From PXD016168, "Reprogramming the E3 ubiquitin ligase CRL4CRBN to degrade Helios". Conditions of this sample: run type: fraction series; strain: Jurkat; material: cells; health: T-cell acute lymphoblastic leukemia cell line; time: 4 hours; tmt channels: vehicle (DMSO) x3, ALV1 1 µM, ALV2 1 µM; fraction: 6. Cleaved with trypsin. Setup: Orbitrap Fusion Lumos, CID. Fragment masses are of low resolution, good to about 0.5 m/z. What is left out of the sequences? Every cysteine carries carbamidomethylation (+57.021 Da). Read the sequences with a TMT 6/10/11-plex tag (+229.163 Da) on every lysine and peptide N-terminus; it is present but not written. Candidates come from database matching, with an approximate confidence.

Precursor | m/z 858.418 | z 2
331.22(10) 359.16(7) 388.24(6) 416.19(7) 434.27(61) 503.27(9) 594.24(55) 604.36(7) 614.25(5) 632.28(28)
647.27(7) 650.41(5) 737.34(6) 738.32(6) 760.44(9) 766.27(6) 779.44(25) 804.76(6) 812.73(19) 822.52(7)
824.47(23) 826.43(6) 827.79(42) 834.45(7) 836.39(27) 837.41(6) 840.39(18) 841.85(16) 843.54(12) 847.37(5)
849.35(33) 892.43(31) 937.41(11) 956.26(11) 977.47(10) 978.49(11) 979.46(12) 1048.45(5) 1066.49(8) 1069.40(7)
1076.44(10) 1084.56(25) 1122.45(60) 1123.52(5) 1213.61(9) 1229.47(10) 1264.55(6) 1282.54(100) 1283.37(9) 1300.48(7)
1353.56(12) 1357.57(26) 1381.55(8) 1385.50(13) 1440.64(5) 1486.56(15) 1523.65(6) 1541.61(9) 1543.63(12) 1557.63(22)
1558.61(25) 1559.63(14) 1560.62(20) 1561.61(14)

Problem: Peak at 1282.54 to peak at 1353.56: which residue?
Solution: Subtraction gives 71.02, which matches the residue mass of alanine (A) (71.04).

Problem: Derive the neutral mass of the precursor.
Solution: 1714.821 Da [(m/z − 1.00728) × 2].

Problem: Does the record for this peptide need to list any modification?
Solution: No, there is none to report.

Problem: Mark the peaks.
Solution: {"434.27": "y4", "650.41": "y6", "737.34": "y7", "824.47": "y8", "937.41": "y9", "1084.56": "y10", "1213.61": "y11", "1300.48": "y12", "1357.57": "y13", "359.16": "b1", "503.27": "b3", "632.28": "b4", "779.44": "b5", "892.43": "b6", "979.46": "b7", "1282.54": "b10", "1353.56": "b11", "1440.64": "b12", "1541.61": "b13", "614.25": "b4-H2O", "1048.45": "b8-H2O", "1264.55": "b10-H2O", "1523.65": "b13-H2O", "331.22": "a1", "388.24": "a2", "604.36": "a4", "849.35": "p-H2O²⁺", "1283.37": "b10 iso1"}

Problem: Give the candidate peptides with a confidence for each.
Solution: EGSEFLSSTDASTR (high)

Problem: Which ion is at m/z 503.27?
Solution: The peak at m/z 503.27 is b3: the first 3 residues (EGS), charge 1+.

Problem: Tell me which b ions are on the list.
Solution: b1, b3, b4, b5, b6, b7, b10, b11, b12 and b13.

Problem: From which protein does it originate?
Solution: WD repeat-containing protein 25 (WDR25, Q64LD2), residues 387 to 400.

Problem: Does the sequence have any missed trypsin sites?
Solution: The peptide contains none.